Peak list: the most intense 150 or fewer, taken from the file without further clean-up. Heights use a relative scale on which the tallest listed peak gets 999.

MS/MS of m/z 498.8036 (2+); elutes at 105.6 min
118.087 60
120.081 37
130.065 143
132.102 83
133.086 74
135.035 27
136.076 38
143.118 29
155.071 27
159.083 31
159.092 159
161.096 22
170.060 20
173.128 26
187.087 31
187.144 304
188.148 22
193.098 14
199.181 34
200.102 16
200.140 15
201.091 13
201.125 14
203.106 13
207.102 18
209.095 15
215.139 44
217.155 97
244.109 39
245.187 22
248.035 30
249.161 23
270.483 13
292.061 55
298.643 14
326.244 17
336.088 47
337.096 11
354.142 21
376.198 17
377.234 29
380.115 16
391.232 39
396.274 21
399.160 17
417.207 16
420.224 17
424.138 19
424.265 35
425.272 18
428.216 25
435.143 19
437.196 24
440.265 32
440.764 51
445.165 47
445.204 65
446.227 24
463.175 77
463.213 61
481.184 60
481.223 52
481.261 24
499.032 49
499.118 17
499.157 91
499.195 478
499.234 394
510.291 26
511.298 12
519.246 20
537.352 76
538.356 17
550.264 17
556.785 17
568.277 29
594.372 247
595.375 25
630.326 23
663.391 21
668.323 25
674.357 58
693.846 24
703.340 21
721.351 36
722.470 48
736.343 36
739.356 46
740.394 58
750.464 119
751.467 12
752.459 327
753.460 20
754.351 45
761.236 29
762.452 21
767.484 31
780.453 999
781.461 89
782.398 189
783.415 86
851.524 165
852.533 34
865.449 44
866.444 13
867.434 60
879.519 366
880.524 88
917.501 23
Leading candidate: RPGLIGWVV (99%)
Mods: none
Formula: C48H77N13O10
Calculated mass: 995.5916 Da
Error: +1.0 ppm
Share of listed intensity explained: 40%
Protein match: Delta(14)-sterol reductase LBR (LBR, Q14739)
Organism: Homo sapiens
Neutral mass: 995.593 Da
Peak labels:
780.453,b7
879.519,b8
752.459,a7
594.372,b6
851.524,a8
159.092,immonium W
217.155,y2
781.461,b7 isotope
880.524,b8 isotope
537.352,b5
118.087,y1
424.265,b4
852.533,a8 isotope
440.265,b8 2+
595.375,b6 isotope
396.274,a4
753.460,a7 isotope
538.356,b5 isotope

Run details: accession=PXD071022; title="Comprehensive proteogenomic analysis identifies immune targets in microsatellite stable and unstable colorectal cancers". Sample from Homo sapiens. Experimental condition: material: primary tumor tissue (large intestine); clinical group: mucinous adenocarcinoma; extract: HLA class I peptides (W6/32 immunoprecipitation). Data were acquired on peptides that had not been treated with a protease. The mass spectrometer was Orbitrap Ascend.